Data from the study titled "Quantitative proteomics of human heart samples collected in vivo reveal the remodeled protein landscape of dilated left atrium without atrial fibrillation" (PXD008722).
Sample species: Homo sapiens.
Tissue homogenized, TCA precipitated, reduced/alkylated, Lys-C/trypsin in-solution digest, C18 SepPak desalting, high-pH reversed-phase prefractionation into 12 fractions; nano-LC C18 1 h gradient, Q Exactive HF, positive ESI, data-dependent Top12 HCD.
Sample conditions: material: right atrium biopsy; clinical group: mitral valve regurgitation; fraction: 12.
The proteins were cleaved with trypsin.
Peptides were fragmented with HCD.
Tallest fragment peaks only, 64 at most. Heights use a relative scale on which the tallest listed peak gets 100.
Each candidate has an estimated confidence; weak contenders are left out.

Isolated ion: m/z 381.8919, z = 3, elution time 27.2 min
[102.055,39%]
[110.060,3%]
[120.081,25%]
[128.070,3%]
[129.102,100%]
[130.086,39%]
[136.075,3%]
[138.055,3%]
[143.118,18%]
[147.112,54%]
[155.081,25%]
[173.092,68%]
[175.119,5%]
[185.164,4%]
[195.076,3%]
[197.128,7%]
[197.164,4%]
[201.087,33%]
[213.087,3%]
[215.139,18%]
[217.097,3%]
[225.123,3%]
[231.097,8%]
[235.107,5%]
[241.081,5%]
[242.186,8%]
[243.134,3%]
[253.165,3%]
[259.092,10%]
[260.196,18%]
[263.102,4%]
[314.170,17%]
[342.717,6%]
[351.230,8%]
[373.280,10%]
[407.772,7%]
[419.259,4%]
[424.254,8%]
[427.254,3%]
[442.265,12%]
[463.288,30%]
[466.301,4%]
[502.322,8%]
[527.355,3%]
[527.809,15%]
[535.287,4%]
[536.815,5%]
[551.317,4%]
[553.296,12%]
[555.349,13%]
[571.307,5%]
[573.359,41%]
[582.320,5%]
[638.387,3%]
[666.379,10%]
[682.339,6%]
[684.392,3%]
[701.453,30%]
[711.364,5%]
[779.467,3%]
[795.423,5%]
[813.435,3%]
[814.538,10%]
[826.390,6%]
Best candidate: AEELKAELLK
How sure: 99%
Calculated monoisotopic mass: 1142.6547 Da
Share of listed intensity explained: 76%
Cleavages seen: 9 of 9
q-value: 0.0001
Protein: STAM-binding protein (STAMBP, O95630)
Precursor neutral mass: 1142.654 Da
Residues whose order the peaks leave open: none
Peak annotations:
- imm. E, 102.055
- y1-H2O, 129.102
- y1-NH3, 130.086
- y1, 147.112
- a2, 173.092
- b2, 201.087
- int. EL-CO, 215.139
- int. EL-H2O, 225.123
- int. EE-CO, 231.097
- int. EE-H2O, 241.081
- y2-H2O, 242.186
- int. EL, 243.134
- int. EE, 259.092
- y2, 260.196
- int. AEL, 314.170
- y6-NH3^2+, 342.717
- y6^2+, 351.230
- y3, 373.280
- y7^2+, 407.772
- int. AELL, 427.254
- int. ELKA, 442.265
- y8-H2O^2+, 463.288
- y4, 502.322
- y9-H2O^2+, 527.809
- y9^2+, 536.815
- b5-H2O, 553.296
- y5-H2O, 555.349
- b5, 571.307
- y5, 573.359
- y6, 701.453
- y7, 814.538
Probably mixed in: GLFDEYGSKK, charge 3, m/z 381.86; its peaks: y4 419.259, y5 582.320, y6 711.364, y7 826.390